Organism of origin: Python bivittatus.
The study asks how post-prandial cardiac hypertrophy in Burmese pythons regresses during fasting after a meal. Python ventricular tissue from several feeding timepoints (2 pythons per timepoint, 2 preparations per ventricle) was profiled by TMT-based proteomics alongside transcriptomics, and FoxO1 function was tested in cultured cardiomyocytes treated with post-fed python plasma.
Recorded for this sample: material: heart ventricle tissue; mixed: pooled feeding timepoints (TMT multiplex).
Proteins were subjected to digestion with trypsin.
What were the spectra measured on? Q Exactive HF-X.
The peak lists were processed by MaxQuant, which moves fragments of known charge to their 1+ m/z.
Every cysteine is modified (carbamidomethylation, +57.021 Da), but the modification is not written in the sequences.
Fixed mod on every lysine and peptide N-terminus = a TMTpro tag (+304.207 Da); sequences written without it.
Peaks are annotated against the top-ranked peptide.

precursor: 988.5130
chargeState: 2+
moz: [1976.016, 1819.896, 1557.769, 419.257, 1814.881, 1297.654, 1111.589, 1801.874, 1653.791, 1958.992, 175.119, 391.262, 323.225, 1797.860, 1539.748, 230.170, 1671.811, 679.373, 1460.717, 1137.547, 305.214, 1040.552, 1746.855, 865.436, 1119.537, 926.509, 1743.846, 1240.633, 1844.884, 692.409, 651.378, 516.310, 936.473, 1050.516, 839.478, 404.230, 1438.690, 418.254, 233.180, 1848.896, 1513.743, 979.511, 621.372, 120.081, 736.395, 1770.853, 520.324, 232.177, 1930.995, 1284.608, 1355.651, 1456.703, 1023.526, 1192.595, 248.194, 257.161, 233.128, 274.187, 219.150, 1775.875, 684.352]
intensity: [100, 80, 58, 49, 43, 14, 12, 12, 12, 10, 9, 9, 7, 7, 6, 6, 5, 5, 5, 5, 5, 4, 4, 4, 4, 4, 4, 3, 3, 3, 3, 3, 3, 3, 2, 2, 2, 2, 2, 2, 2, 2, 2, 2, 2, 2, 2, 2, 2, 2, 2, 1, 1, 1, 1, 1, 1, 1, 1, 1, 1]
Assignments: 1976.016 p; 1557.769 y(14); 419.257 b(1); 1297.654 y(12); 1111.589 y(10); 175.119 y(1); 391.262 a(1); 1539.748 y(14)-H2O; 679.373 b(3); 1460.717 y(13); 1137.547 b(8); 305.214 cleaved tag; 1040.552 y(9); 865.436 b(5); 1119.537 b(8)-H2O; 926.509 y(8); 1240.633 y(11); 692.409 y(6); 651.378 a(3); 516.310 b(2); 936.473 b(6); 1050.516 b(7); 839.478 y(7); 404.230 y(3)-NH3; 1438.690 b(11)-H2O; 979.511 p-H2O++; 621.372 y(5); 120.081 immonium F; 736.395 b(4); 520.324 y(4); 1284.608 b(9); 1355.651 b(10); 1456.703 b(11); 1023.526 y(9)-NH3; 257.161 y(2)-NH3; 274.187 y(2)
First choice: NPYGEANSFATVFVR - 0.99
Modified residues: only the fixed ones
Formula: C84[13C]7H135N21[15N]2O26
Protein: Myomesin-3 (MYOM3, A0A9F2N3M7)
Location: 214-228
Precursor neutral mass: 1975.011 Da